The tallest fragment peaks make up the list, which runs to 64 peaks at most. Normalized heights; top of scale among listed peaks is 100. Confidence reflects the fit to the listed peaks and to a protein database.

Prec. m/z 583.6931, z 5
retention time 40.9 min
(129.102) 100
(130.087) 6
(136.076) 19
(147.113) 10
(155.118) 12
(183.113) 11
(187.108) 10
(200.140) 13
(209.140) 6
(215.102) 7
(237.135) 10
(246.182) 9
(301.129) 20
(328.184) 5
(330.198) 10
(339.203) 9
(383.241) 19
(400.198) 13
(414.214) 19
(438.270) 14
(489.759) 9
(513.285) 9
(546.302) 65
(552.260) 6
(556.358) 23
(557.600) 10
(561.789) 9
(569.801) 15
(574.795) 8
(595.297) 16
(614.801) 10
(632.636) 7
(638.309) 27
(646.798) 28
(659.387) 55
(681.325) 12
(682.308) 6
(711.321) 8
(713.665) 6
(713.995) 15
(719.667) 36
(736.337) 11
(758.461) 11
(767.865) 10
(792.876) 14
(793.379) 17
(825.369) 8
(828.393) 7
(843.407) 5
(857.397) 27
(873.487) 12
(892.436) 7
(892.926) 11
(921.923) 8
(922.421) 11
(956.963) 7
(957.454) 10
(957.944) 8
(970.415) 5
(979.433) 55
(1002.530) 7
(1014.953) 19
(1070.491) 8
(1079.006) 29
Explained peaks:
| m/z | ion |
|---|---|
| 129.102 | y1-H2O |
| 130.087 | y1-NH3 |
| 136.076 | imm(Y) |
| 147.113 | y1 |
| 183.113 | b2-NH3 |
| 187.108 | internal DV-CO |
| 200.140 | b2 |
| 209.140 | internal HV-CO |
| 215.102 | internal DV |
| 237.135 | internal HV |
| 246.182 | y2 |
| 301.129 | internal YH |
| 328.184 | b6^2+ |
| 330.198 | y5^2+ |
| 383.241 | y3 |
| 400.198 | internal YHV |
| 414.214 | internal IYH |
| 513.285 | internal VIYH |
| 546.302 | y4 |
| 557.600 | b16^3+ |
| 595.297 | b17^3+ |
| 638.309 | b18^3+ |
| 659.387 | y5 |
| 681.325 | b19^3+ |
| 719.667 | b20^3+ |
| 758.461 | y6 |
| 873.487 | y7 |
| 892.436 | b17^2+ |
| 956.963 | b18^2+ |
| 1002.530 | y8 |
| 1070.491 | b20-NH3^2+ |
| 1079.006 | b20^2+ |
ID: KAPSRDEPCSSTSRPALEEDVIYHVK
Chance of being right: 90%
Modified residues: none
Monoisotopic mass: 2913.4291 Da
Error: +0.0 ppm
Matched intensity: 59%
Bonds covered: 12 of 25
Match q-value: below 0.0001
Protein: E3 ubiquitin-protein ligase UHRF1 (UHRF1, Q96T88)
Species: Homo sapiens

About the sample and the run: The material is from Homo sapiens. Sample conditions: strain: HEK-293T; material: nuclear extract; extract: mNeonGreen-Trap immunoprecipitation. Proteins were proteolysed with trypsin. Instrument and fragmentation method: Orbitrap Exploris 480, HCD.